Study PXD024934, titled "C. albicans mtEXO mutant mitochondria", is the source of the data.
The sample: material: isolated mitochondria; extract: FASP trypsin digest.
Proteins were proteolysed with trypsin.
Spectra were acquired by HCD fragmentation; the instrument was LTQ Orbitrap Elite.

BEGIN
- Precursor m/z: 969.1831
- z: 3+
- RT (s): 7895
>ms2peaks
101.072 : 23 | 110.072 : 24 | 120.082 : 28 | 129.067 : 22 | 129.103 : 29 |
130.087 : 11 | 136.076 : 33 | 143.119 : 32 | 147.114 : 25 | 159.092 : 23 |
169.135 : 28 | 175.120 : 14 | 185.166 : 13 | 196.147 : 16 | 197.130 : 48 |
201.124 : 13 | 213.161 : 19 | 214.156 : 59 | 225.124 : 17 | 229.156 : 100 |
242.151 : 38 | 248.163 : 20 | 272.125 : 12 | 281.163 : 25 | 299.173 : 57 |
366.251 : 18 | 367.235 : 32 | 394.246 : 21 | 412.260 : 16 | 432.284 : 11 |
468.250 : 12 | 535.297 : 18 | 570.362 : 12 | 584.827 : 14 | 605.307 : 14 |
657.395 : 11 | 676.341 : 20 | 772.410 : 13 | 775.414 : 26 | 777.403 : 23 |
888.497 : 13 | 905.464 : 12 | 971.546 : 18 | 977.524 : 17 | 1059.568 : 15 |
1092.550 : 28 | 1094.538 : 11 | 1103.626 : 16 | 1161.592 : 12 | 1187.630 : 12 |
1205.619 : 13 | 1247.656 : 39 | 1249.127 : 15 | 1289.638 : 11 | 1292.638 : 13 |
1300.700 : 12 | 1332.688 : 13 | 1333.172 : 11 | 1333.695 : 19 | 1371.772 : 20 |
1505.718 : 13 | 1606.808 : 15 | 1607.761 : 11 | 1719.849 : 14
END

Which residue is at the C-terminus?
K (lysine).

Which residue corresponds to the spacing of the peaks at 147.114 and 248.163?
The gap comes to 101.049. The residue that fits is threonine (T), residue mass 101.048.

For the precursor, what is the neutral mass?
Computed: 2904.527 Da. Method: (m/z − 1.00728) × 3.

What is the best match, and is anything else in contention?
#1 QIGIPVVGDHAVLTGDQIDSLSEEALTK (99%)

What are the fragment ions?
101.072 a_1; 110.072 Imm-H; 129.103 y_1-18; 130.087 y_1-17; 147.114 y_1; 169.135 internal PV-28; 185.166 internal VL-28; 197.130 internal PV; 201.124 internal SL; 213.161 internal VL; 214.156 a_2; 225.124 b_2-17; 242.151 b_2; 248.163 y_2; 272.125 internal VGD; 281.163 y_5^2; 299.173 b_3; 367.235 internal GIPV; 394.246 b_4-18; 412.260 b_4; 432.284 y_4; 468.250 internal PVVGD; 535.297 b_11-18^2; 584.827 b_12-18^2; 605.307 internal PVVGDH; 777.403 y_7; 977.524 y_9; 1092.550 y_10; 1187.630 y_11-18; 1205.619 y_11; 1247.656 y_24^2; 1332.688 y_26^2; 1333.695 y_12; 1606.808 y_15